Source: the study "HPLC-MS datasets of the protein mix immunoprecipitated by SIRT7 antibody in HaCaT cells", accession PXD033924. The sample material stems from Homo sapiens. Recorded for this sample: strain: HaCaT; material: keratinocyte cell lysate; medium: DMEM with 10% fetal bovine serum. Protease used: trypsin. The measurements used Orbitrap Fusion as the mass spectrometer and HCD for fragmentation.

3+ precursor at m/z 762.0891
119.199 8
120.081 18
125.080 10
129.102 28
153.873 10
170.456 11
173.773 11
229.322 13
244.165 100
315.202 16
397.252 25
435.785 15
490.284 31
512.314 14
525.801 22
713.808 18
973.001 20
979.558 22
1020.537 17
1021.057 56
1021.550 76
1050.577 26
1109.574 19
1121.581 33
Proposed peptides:
- LRELPLAADALTFAEVSKDPK	0.90
Mods: none; Precursor mass error: -0.9 ppm; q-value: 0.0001; Protein's organism: Homo sapiens; Order taken from the database: L1-L4, P5-A7, A8-D9, F13-D19, P20-K21
Fragment assignments: immonium F 120.081, y1-H2O 129.102, y2 244.165, VSK internal 315.202, b7++ 397.252, b9++ 490.284, b4 512.314, b10++ 525.801, b9 979.558, y9 1020.537, b19++ 1021.057, b19++ M+1 1021.550, b10 1050.577, y10 1121.581